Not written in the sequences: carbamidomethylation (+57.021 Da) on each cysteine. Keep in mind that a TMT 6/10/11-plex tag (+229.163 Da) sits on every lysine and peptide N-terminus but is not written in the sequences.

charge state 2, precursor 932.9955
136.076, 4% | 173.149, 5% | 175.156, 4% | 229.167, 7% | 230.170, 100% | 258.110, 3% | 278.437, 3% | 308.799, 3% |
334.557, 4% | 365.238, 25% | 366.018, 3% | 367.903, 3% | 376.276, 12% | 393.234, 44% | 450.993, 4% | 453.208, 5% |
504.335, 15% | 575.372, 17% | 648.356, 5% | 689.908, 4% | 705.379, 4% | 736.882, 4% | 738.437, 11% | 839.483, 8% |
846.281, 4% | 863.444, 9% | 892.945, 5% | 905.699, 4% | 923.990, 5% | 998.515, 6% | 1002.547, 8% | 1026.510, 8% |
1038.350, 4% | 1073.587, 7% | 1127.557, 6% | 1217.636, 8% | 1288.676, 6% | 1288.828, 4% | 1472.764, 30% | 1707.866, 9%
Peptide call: no peptide assigned
Measured neutral mass: 1863.976 Da

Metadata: Protease used: trypsin. Spectra were acquired on Orbitrap Fusion Lumos.